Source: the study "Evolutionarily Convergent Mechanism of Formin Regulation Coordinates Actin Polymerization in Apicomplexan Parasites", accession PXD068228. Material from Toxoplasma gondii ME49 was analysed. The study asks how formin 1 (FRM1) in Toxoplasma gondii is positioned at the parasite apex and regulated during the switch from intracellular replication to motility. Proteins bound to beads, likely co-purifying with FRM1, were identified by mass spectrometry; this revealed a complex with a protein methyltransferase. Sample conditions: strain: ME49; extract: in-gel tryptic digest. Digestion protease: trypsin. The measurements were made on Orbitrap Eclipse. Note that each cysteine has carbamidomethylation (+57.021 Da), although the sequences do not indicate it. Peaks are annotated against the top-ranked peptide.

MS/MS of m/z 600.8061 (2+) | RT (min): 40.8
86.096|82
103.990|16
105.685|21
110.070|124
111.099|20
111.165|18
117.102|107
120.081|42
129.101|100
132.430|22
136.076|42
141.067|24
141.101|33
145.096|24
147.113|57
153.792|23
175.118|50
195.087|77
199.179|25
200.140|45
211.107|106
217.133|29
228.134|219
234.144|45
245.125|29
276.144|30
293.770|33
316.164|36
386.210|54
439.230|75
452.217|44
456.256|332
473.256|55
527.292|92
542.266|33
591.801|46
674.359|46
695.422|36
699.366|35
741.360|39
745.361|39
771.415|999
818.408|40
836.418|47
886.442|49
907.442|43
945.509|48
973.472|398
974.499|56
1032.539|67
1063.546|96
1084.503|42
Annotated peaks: 120.08: Imm-F; 175.12: y1; 200.14: a2; 211.11: b2-NH3; 228.13: b2; 245.13: y2-NH3; 316.16: int(PFA); 386.21: y7²⁺; 439.23: y4-NH3; 456.26: y4; 527.29: y5; 542.27: y10-H2O²⁺; 591.80: parent-H2O²⁺; 674.36: y6; 771.42: y7; 886.44: y8; 973.47: y9; 1084.50: y10-NH3
Possible sequences:
1. VQSDPFAPPSR 0.99
Mods: none
Calculated monoisotopic mass: 1199.5935 Da
Precursor error: +3.5 ppm
Intensity explained: 63%
Bond coverage: 7 of 10
Source protein: ATPase, putative (TGME49_255350, S8F6L0)
Position in protein: 90-100
Taxon: Toxoplasma gondii
Order not fixed by the main ion series: V1-Q2, P8-S10